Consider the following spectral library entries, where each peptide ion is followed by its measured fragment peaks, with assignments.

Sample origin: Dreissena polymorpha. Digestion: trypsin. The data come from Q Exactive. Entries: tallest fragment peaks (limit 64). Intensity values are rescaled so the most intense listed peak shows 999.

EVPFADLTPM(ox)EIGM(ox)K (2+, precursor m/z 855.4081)
120.08 | 640 F immonium
129.10 | 773 y1-H2O
136.08 | 454
147.11 | 130 y1
175.12 | 523
183.11 | 169
201.12 | 944 a2
213.80 | 196
215.14 | 133
216.10 | 310
217.13 | 999
226.12 | 136
229.12 | 692 b2
245.13 | 719
249.16 | 313
272.17 | 145
277.15 | 309
288.20 | 163
298.14 | 129
316.17 | 419 int. PFA
351.17 | 201 y3
408.19 | 144
426.20 | 153
431.19 | 755 int. PFAD
444.21 | 141
451.23 | 165
544.28 | 131 b5
568.22 | 464
603.31 | 144
627.30 | 144
628.34 | 143
645.32 | 202 int. PFADLT
658.38 | 173
681.30 | 248
709.38 | 329
717.37 | 157
725.40 | 814
741.35 | 143 y13 2+
757.46 | 155
773.39 | 858 y7-CH4SO
780.37 | 200
817.35 | 382
837.38 | 650 y7
874.43 | 345 y8-CH4SO
908.36 | 138
938.43 | 362 y8
964.43 | 385
966.49 | 150
987.53 | 226
1023.58 | 134
1038.54 | 162
1051.51 | 141 y9
1054.62 | 191
1077.51 | 347
1102.55 | 285
1152.54 | 574
1166.55 | 137 y10
1173.59 | 334
1237.56 | 295 y11
1265.63 | 205
1267.63 | 129
1282.74 | 487
1320.65 | 334 y12-CH4SO
1433.72 | 152
Estimated probability: 99%

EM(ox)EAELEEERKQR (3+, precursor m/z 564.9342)
127.09 | 35
129.10 | 392
136.08 | 46
139.09 | 95
147.11 | 39
158.09 | 41 y1-NH3
167.08 | 583
173.09 | 84 int. EA-CO
175.12 | 415 y1
178.05 | 82
183.08 | 43 int. EA-H2O
185.09 | 40
195.08 | 859
196.06 | 157
201.09 | 92 int. EA
213.09 | 178 b2-CH4SO
214.12 | 117
214.37 | 128
215.14 | 45
259.07 | 770 b2-H2O
277.08 | 95 b2
294.19 | 105 y4 2+
296.12 | 41
312.12 | 40
324.12 | 211
358.71 | 290 y5 2+
388.12 | 262 b3-H2O
395.16 | 51
423.23 | 265 y6 2+
431.27 | 92 y3
451.25 | 43
459.15 | 45 b4-H2O
487.75 | 224 y7 2+
488.58 | 31
498.21 | 107
517.22 | 41
531.59 | 168
535.78 | 89 y8-NH3 2+
537.60 | 34
543.83 | 130
544.30 | 794 y8 2+
556.82 | 36
591.30 | 40
599.81 | 199 y9-H2O 2+
602.32 | 31
608.82 | 674 y9 2+
614.32 | 32
626.32 | 35
632.25 | 89
635.82 | 39 y10-NH3 2+
644.34 | 719 y10 2+
691.34 | 39
699.85 | 521 y11-H2O 2+
708.86 | 999 y11 2+
713.85 | 37
801.44 | 37
828.44 | 49 y6-NH3
845.52 | 43
873.55 | 48
888.41 | 82
901.49 | 82
916.34 | 76
916.56 | 90
957.47 | 45 y7-NH3
Estimated probability: 99%

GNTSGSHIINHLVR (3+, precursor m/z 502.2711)
110.07 | 636 H immonium
112.09 | 49 R-NH3 immonium
116.07 | 73
120.08 | 140
127.05 | 466
127.09 | 154
129.10 | 720
130.09 | 140
136.08 | 178
143.12 | 57
147.11 | 174
155.04 | 318 b2-NH3
161.09 | 55 int. TS-CO
167.06 | 57
169.13 | 73
171.08 | 134 int. TS-H2O
171.11 | 60
172.07 | 433 b2
173.13 | 133
175.12 | 681 y1
185.09 | 125
187.14 | 140
189.09 | 110 int. TS
201.12 | 158
212.07 | 66
213.09 | 161
223.15 | 119 int. HI-CO
225.10 | 138 int. SH
227.11 | 51
229.12 | 53
251.15 | 129 int. HI
262.67 | 143 y4 2+
264.11 | 66 int. GSH-H2O
272.13 | 128
272.17 | 205
274.19 | 221 y2
282.12 | 200 int. GSH
297.12 | 52
299.06 | 231
341.15 | 66
369.15 | 123 int. SGSH
376.23 | 52 y6 2+
387.27 | 320 y3
415.03 | 120
524.33 | 244 y4
572.27 | 135
573.33 | 120 y10 2+
609.26 | 64
616.34 | 225
621.34 | 51 y5-NH3
638.37 | 552 y5
639.37 | 191
667.37 | 164 y12 2+
692.35 | 199
703.34 | 65
715.41 | 69
722.34 | 55
751.46 | 999 y6
774.39 | 60
816.45 | 171
835.43 | 60
864.54 | 475 y7
873.41 | 54
1001.60 | 51 y8
Estimated probability: 99%

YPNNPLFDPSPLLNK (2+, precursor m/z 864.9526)
120.08 | 262 F immonium
124.09 | 147
129.10 | 652 y1-H2O
130.07 | 292
130.09 | 131 y1-NH3
136.08 | 920 Y immonium
147.11 | 123 y1
159.09 | 894
175.12 | 390
183.15 | 306
211.14 | 255
212.10 | 251
216.10 | 130
226.12 | 165
233.13 | 278 a2
240.13 | 246
244.13 | 135 y2-NH3
261.12 | 262 b2
261.16 | 341 y2
288.20 | 508
324.14 | 165
326.14 | 244
374.24 | 155 y3
398.72 | 166
417.25 | 298
444.19 | 188
461.21 | 159 a4
472.18 | 290 b4-NH3
473.24 | 191 int. PLFD
489.21 | 211 b4
508.31 | 144 int. PSPLL
531.27 | 122
531.76 | 143
540.26 | 114
548.28 | 137
584.38 | 460 y5
626.33 | 141
654.33 | 250
661.36 | 184
683.34 | 135
694.35 | 151
711.34 | 249
749.39 | 120
768.46 | 999 y7
796.43 | 162
824.43 | 311
841.42 | 351
843.47 | 138
883.49 | 228 y8
923.50 | 279
942.47 | 613
943.46 | 301
952.47 | 187
961.44 | 283 b8
1030.55 | 193 y9
1061.51 | 172
1079.52 | 600
1127.52 | 170 b10-H2O
1138.59 | 220
1145.52 | 158 b10
1216.59 | 368
1217.57 | 228
1240.69 | 518 y11
1402.67 | 469
Estimated probability: 99%